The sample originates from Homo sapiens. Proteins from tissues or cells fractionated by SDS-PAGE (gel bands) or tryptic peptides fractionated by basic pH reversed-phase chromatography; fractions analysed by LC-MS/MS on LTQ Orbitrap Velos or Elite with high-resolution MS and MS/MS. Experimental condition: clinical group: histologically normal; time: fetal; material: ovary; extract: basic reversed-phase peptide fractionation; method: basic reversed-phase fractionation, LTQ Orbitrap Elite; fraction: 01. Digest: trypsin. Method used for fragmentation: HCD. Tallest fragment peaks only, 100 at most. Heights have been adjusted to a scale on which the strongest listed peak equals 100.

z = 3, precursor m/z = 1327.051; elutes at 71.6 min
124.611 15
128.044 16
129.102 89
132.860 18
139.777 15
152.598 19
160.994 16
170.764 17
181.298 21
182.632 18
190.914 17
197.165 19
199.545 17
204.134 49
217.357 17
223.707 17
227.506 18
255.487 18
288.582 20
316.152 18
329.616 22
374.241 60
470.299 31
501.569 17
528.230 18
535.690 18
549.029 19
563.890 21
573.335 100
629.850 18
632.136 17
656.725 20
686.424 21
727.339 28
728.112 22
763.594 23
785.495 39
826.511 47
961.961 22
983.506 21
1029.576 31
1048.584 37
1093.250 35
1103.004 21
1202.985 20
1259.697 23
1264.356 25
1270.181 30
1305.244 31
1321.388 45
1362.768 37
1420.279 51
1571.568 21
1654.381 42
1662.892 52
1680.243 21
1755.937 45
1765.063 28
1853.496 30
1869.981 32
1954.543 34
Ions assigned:
129.10  y1-H2O
204.13  y2
316.15  internal LDS
374.24  y4
470.30  b4
573.34  y6
686.42  y7
785.50  y8
826.51  b8
1029.58  y10
1321.39  precursor-NH3³⁺
Interpretation: KILDSVGIEADDDRLNKVISELNGKNIEDVIAQGIGK
Assignment confidence: about even, 60%
Precursor neutral mass: 3978.131 Da